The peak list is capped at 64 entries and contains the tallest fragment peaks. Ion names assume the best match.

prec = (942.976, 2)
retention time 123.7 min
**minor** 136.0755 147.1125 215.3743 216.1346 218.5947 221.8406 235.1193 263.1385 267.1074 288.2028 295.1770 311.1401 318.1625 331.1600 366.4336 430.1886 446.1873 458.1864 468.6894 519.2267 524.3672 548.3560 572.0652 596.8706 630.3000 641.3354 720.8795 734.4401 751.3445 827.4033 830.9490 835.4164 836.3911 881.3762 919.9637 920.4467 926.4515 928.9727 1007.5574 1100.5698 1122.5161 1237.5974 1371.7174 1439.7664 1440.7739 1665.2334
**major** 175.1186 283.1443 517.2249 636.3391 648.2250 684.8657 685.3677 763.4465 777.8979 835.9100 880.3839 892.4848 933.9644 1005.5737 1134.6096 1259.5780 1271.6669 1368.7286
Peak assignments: 175.1186 y1; 216.1346 b2; 235.1193 internal PH; 267.1074 internal HE; 288.2028 y2; 331.1600 b3; 446.1873 b4; 517.2249 b5; 548.3560 y4; 636.3391 y10++; 684.8657 y11++; 685.3677 y11++ 13C; 751.3445 b7; 763.4465 y6; 777.8979 y13++; 835.4164 y14++; 880.3839 b8; 892.4848 y7; 933.9644 parent-H2O++; 1005.5737 y8; 1122.5161 b10; 1134.6096 y9; 1271.6669 y10; 1368.7286 y11; 1439.7664 y12; 1440.7739 y12 13C
Match: SKDDAPHELESQFILR
Assignment confidence: firm, 99%
Modified residues: none
Molecular formula: C82H129N23O28
Calculated mass: 1883.9377 Da
Matched intensity: 66%
From protein: Transcription initiation factor TFIID subunit 7 (TAF7, Q15545)
Residues: 4-19
Species: Homo sapiens
Observed mass: 1883.937 Da

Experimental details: The sample was obtained from Homo sapiens. Recorded for this sample: material: peripheral blood mononuclear cell nuclear extract; treatment: none (nuclear proteome); extract: nuclear extract, FASP digest; method: label-free, SAX fractionation; fraction: SAX pH 6. The enzyme used for digestion was trypsin. Spectra were acquired by HCD fragmentation.